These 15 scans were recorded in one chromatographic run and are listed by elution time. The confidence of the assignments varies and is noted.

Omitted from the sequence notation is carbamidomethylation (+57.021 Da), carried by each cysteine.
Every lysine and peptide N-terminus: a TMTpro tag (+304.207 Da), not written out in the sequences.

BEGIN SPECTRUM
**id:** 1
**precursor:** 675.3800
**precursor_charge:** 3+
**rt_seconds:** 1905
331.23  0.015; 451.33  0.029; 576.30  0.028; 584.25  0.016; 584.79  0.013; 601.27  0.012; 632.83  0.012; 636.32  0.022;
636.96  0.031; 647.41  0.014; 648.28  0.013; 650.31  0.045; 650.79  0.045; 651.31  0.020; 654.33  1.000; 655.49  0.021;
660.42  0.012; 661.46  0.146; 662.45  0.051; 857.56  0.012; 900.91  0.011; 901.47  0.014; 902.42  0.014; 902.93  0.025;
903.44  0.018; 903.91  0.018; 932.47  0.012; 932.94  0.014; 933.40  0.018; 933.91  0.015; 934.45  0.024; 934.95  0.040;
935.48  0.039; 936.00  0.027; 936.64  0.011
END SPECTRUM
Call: M[Oxidation]RPNTSCPVPIK (moderate)
Fragment annotation:
451.33,y1
661.46,y3
662.45,y3+i

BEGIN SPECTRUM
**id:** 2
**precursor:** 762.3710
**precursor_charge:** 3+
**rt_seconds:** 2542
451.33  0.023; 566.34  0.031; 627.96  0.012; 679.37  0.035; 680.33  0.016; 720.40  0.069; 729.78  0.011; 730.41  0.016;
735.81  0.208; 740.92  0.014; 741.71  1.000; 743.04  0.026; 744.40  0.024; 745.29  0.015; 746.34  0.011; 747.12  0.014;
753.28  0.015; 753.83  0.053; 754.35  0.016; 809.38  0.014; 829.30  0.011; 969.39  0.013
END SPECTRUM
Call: unidentified

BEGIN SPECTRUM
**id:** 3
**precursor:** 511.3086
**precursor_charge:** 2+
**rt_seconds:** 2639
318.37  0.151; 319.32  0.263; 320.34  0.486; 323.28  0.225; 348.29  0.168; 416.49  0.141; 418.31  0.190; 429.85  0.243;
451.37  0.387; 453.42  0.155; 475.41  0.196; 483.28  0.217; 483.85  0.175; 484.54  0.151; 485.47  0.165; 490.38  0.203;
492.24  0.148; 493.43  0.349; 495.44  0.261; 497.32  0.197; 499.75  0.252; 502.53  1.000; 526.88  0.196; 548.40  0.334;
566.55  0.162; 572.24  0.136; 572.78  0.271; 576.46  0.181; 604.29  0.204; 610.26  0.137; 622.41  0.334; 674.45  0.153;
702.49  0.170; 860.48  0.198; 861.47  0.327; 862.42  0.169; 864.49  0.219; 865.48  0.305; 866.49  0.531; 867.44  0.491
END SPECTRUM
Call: unknown

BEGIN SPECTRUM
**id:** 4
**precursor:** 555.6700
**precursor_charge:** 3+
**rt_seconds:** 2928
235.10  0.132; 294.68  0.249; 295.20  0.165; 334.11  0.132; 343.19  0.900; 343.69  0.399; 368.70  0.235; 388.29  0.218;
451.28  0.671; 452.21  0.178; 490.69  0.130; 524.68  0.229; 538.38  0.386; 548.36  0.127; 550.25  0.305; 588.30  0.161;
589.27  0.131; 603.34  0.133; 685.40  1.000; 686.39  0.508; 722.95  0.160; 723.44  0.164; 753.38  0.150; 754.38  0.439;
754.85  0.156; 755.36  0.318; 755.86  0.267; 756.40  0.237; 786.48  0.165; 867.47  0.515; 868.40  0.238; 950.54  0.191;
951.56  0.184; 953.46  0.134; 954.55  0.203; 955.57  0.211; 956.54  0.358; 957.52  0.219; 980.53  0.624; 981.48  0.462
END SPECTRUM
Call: YQSALLPHK (moderate)
Fragment annotation:
451.28,y1
588.30,y2
294.68,y2^2
685.40,y3
343.19,y3^2
754.38,b4
867.47,b5
980.53,b6
490.69,b6^2
368.70,b4-H2O^2
452.21,y1+i
686.39,y3+i
868.40,b5+i
981.48,b6+i

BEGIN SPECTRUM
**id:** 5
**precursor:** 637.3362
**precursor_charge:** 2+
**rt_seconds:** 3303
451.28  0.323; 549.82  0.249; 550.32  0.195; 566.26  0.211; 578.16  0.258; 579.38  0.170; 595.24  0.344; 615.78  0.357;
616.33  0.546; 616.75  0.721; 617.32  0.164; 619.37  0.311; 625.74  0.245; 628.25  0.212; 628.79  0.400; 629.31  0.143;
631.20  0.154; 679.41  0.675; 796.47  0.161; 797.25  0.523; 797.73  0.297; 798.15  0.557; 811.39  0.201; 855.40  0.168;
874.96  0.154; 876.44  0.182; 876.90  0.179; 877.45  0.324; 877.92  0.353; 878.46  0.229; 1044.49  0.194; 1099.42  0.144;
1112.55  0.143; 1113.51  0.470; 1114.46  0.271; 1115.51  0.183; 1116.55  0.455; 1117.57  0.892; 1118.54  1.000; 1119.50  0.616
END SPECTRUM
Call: NFLPCYR (moderate)
Fragment annotation:
595.24,y4
855.40,y6
566.26,b2
679.41,b3
1099.42,b6
578.16,y4-NH3
628.25,prec-H2O^2

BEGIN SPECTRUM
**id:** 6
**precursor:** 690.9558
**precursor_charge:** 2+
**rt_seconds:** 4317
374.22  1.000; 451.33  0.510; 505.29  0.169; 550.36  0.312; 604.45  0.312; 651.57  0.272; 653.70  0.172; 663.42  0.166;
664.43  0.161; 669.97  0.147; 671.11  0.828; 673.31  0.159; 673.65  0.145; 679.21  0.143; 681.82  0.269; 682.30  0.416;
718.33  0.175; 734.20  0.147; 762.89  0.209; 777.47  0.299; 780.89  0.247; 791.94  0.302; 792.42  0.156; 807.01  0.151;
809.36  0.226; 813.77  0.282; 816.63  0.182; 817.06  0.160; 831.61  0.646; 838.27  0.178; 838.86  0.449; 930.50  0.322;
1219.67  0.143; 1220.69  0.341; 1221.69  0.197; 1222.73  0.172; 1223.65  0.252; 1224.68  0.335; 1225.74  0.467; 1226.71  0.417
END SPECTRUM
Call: SLVNIVK (moderate)
Fragment annotation:
451.33,y1
550.36,y2
663.42,y3
777.47,y4
505.29,b2
604.45,b3
718.33,b4
831.61,b5
930.50,b6
682.30,prec-H2O^2

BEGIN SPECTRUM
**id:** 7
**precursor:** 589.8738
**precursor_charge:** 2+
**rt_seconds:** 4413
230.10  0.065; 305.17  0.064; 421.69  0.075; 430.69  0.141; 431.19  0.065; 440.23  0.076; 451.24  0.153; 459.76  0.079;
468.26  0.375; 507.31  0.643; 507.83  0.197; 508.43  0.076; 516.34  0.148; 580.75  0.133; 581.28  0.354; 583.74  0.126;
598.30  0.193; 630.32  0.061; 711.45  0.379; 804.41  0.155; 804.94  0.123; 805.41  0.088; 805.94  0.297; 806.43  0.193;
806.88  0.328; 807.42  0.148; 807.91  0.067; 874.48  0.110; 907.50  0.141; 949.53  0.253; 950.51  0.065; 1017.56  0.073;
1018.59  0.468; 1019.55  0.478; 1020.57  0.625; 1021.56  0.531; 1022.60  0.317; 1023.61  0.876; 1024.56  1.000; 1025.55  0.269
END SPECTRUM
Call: unidentified

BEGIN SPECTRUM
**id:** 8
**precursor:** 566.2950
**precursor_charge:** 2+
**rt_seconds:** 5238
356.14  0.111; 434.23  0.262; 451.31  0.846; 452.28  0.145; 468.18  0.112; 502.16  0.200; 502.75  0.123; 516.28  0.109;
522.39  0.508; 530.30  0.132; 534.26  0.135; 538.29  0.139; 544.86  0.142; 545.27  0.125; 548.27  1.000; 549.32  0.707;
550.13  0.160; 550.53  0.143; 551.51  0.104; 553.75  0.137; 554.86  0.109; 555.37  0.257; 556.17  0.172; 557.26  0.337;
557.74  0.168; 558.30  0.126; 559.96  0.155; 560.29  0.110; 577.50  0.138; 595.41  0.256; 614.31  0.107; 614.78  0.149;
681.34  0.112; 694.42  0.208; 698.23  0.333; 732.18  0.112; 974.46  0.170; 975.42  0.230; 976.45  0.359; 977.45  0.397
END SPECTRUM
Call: none found

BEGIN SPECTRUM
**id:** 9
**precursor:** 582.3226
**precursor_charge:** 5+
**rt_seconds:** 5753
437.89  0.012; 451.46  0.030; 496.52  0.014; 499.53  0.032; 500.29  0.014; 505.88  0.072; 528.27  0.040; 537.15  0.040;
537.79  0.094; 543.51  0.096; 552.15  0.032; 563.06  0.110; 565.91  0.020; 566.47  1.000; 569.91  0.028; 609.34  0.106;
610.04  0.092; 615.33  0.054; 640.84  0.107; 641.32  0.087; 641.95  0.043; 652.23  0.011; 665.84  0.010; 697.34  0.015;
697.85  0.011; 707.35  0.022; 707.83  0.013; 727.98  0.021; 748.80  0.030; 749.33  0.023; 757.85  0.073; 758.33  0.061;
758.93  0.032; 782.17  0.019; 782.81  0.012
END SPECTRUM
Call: no confident match

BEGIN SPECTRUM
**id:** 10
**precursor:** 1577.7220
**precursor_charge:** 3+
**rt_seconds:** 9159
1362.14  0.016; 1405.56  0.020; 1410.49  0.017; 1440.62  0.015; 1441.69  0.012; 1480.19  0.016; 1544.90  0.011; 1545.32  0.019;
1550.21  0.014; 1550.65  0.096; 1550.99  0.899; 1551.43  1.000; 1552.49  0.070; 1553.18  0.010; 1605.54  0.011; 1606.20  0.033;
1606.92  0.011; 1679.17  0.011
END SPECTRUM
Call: no confident match

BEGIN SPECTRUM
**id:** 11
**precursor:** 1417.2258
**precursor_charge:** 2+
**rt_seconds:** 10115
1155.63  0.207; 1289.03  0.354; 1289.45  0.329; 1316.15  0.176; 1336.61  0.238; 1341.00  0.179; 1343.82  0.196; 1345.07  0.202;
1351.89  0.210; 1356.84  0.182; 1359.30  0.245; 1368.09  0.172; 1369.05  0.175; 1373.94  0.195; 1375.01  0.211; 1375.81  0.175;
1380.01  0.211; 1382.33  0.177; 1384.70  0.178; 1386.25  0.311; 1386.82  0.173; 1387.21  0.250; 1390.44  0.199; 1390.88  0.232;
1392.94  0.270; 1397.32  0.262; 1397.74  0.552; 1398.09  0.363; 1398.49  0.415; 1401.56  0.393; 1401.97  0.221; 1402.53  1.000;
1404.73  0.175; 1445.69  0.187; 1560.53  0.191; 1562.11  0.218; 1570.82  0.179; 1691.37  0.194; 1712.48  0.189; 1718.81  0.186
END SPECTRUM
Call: unassigned

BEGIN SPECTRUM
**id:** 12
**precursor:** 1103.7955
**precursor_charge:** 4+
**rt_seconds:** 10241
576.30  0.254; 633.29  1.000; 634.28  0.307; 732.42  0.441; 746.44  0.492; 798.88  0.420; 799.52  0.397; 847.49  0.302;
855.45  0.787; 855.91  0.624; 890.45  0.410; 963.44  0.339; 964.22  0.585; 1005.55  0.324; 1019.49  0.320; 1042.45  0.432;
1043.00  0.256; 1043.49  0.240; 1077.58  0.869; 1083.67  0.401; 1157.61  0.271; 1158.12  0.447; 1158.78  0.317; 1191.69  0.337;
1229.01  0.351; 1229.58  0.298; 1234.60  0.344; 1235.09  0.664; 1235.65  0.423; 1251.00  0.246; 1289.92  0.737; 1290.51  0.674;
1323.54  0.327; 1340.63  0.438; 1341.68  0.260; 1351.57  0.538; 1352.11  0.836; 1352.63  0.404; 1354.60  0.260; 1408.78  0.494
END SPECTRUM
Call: not identified

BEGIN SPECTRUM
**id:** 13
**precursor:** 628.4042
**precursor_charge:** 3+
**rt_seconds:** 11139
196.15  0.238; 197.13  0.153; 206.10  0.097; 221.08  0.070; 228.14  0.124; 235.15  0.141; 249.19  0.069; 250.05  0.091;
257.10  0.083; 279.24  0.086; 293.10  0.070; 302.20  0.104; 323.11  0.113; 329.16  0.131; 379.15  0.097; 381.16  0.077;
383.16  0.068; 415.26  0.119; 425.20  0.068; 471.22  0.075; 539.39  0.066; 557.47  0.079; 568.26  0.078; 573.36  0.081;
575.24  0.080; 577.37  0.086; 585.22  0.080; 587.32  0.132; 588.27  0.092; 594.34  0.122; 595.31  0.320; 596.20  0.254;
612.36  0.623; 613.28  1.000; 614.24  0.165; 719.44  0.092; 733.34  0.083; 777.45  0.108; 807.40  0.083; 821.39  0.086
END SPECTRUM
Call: no reliable match

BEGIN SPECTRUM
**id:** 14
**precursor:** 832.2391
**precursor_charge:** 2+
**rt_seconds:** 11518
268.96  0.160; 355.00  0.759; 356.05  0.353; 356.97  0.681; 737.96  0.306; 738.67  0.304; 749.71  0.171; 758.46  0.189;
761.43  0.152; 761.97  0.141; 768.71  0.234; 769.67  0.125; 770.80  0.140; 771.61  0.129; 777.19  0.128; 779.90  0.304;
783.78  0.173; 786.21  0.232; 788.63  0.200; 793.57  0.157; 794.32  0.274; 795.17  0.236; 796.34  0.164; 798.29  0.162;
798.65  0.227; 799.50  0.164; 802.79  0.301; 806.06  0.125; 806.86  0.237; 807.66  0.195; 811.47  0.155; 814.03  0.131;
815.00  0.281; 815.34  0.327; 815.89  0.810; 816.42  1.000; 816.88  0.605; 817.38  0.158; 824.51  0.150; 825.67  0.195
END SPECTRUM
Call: unknown

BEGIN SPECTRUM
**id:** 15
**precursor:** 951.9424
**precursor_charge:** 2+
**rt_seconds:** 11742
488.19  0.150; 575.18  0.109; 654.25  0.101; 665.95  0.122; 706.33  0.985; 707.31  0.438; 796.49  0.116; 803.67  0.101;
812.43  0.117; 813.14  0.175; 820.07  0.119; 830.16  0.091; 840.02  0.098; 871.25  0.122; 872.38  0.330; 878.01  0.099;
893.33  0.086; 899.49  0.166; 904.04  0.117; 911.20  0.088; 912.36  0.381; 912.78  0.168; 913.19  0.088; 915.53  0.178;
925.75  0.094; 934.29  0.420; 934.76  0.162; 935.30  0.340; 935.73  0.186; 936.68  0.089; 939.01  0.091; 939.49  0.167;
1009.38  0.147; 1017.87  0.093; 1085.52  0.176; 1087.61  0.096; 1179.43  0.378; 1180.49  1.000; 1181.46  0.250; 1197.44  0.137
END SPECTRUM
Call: no reliable match

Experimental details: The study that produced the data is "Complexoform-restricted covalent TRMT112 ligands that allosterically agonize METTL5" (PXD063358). Organism(s): Homo sapiens. The sample: strain: Ramos; material: cells; extract: streptavidin enrichment of probe-labelled proteins (protein-directed ABPP); method: TMT multiplex, MS3, Orbitrap; multiplexed conditions: DMSO or competitors FWG-1A, FWG-1B, FWG-2A, FWG-2B (50 µM, 3 h) followed by alkyne probes FWG-3A, FWG-3B, FWG-4A, FWG-4B (10 µM, 1 h); fraction: 10. Protease used: trypsin. Fragmentation by CID. Expect fragment mass errors of up to 0.5 m/z.